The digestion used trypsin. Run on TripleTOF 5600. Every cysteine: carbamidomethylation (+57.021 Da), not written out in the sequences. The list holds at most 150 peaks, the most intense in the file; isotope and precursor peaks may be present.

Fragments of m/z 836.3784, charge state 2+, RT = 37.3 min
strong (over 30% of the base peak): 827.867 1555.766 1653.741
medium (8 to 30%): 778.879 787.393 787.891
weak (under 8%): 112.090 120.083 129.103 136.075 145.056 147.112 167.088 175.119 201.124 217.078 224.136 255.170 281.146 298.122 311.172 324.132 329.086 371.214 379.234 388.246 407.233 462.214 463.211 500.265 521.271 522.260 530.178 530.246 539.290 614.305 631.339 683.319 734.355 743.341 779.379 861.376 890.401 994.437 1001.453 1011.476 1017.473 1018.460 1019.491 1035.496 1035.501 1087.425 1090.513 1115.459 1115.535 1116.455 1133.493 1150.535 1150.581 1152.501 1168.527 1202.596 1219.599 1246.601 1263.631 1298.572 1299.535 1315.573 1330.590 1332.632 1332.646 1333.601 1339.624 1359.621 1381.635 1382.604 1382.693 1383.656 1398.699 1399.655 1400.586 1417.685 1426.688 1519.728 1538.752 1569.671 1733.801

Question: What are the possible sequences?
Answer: QLS(+79.97)IDQFENEGRR
Probability: 99%

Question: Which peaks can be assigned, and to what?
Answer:
175.119,y1
388.246,y3
631.339,y5
1035.496,y8
1150.535,y9
1263.631,y10
371.214,y3-17
500.265,y4-17
614.305,y5-17
743.341,y6-17
890.401,y7-17
1017.473,y8-18
1018.460,y8-17
1133.493,y9-17
1246.601,y10-17
1332.632,y11-98
224.136,b2-18
311.172,b3-98
539.290,b5-98
1399.655,b12-98
787.393,prec-98^2
827.867,prec-17^2
120.083,imm(F)
787.891,prec-98^2 isotope

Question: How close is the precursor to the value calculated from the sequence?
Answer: The theoretical value, m/z 836.3780, yields a relative error of +0.5 ppm.

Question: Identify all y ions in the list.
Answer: y1, y3, y5, y8, y9 and y10.

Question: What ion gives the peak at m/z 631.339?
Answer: The signal at m/z 631.339 is annotated y5: the last 5 residues (NEGRR), charge 1+.

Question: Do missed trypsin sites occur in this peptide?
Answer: 1: after R12.